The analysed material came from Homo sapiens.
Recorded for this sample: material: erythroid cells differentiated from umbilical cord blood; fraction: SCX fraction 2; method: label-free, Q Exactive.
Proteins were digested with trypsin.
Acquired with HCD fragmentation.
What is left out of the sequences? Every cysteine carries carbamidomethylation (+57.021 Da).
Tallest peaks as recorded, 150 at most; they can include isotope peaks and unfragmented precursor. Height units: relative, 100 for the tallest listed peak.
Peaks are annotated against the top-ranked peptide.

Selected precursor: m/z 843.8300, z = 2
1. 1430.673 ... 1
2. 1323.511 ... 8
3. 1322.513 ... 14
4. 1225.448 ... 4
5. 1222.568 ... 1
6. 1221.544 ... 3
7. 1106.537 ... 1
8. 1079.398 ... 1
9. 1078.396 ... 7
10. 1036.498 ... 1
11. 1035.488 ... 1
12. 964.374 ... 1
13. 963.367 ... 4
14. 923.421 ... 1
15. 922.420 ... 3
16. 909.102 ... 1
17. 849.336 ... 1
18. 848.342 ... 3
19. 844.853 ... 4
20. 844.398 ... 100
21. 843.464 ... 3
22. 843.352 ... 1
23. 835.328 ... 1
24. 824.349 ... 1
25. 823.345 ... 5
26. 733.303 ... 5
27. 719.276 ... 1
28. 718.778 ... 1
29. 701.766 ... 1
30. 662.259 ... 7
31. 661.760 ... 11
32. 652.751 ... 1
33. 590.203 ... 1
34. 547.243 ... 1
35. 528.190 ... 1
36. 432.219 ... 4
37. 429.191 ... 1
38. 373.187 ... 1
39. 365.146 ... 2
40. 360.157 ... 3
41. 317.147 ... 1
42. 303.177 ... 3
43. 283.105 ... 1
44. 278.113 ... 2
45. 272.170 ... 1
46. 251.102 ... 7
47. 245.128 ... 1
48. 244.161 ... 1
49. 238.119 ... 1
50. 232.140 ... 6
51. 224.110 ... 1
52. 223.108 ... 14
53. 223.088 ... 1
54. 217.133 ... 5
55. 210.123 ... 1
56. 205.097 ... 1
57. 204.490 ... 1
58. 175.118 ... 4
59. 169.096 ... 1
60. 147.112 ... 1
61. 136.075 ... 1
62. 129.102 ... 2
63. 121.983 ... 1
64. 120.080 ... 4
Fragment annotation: y1 +R (175.118), y3 +GA (303.177), y4 +E (432.219), y5 +D (547.243), y7 +GE (733.303), y8 +D (848.342), y9 +D (963.367), y10 +D (1078.396), y11 +F (1225.448), y12 +P (1322.513), y12(2+) (661.760), y13(2+) +N (718.778), b2 +SY (251.102), b3 +N (365.146), y12-H2O(2+) (652.751), a2 (223.108), prec-NH3(2+) (835.328), internal PF-CO (217.133), internal PF (245.128), internal YN (278.113), internal PFD (360.157), imm(F) (120.080), imm(Y) (136.075), a2 13C (224.110), y12(2+) 13C (662.259), y13(2+) 13C (719.276), y9 13C (964.374), y10 13C (1079.398), y12 13C (1323.511)
Candidate peptides:
#1 SYNPFDDDGEDEGAR | very high, 99%
Mods: none | Theoretical neutral mass: 1685.6441 Da | Precursor mass error: +0.8 ppm | Matched intensity: 44% | Neutral mass: 1685.645 Da | Residues the ladder does not order: S1-Y2, G9-E10, G13-A14